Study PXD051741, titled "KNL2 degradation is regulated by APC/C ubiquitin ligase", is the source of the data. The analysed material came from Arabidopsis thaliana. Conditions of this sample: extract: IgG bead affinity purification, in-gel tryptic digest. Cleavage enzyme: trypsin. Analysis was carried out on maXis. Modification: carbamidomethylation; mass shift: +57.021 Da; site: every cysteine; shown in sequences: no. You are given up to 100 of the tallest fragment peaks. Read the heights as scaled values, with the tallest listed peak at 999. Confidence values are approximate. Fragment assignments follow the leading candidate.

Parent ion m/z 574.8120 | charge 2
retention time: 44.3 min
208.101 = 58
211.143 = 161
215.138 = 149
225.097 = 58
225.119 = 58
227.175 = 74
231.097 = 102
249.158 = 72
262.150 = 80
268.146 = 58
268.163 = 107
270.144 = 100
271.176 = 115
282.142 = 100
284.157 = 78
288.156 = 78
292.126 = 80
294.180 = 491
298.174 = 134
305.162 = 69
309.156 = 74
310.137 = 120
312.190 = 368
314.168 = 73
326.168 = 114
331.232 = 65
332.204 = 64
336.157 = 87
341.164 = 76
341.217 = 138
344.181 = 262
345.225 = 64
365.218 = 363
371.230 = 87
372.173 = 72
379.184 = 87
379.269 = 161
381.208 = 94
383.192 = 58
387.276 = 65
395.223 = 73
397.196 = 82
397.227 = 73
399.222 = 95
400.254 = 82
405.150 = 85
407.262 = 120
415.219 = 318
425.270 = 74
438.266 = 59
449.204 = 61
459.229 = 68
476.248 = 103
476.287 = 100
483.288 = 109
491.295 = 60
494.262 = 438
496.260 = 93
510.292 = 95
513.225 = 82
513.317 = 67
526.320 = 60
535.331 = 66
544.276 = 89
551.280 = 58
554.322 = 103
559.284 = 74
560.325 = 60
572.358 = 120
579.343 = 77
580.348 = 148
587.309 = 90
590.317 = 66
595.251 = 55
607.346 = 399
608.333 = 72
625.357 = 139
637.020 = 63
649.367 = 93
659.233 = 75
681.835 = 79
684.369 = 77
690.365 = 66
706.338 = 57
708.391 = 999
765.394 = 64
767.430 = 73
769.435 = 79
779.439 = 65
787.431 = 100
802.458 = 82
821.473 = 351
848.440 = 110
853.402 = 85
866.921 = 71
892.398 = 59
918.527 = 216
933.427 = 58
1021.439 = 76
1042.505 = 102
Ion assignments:
- b2, 231.097
- y2, 294.180
- b3-H2O, 310.137
- TPL internal, 312.190
- IEA internal, 314.168
- TIE-H2O internal, 326.168
- TIE internal, 344.181
- y3, 365.218
- TIEA internal, 415.219
- y4-H2O, 476.248
- y4, 494.262
- y9^2+, 510.292
- PLTIE internal, 554.322
- y5-NH3, 590.317
- y5, 607.346
- PLTIEA internal, 625.357
- y6, 708.391
- y7, 821.473
- y8, 918.527
Putative peptide: ETPLTIEAFK [very high]
Formula: C53H85N11O17
Error: -2.6 ppm
Matched intensity: 43%
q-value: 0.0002
Order taken from the database: F9-K10